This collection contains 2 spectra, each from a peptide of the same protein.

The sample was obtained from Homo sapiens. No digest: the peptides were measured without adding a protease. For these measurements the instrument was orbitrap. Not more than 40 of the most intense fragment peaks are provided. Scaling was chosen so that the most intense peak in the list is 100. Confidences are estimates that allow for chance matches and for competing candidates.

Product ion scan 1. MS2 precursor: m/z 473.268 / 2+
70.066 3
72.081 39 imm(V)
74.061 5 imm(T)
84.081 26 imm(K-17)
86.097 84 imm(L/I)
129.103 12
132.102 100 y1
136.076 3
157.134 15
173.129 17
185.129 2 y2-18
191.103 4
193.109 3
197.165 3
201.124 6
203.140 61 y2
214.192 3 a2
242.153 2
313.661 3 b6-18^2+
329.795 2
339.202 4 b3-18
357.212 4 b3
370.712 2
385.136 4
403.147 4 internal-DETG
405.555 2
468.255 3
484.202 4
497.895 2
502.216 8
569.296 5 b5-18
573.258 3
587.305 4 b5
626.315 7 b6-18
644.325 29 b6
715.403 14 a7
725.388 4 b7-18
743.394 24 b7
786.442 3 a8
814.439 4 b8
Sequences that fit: {"KLDETGVAL": 0.99}

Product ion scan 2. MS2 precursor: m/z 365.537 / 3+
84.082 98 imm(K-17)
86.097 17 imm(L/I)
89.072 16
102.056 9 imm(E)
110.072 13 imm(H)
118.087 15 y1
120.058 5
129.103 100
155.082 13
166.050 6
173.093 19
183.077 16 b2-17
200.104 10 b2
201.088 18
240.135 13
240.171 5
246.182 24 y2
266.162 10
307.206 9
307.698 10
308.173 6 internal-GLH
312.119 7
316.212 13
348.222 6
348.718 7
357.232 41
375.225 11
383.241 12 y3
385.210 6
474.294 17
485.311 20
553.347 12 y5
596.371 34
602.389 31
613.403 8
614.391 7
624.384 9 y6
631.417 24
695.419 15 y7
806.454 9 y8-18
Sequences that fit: {"AQAEAAGLHKV": 0.99}

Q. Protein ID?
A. DNA topoisomerase 2-beta (TOP2B, Q02880).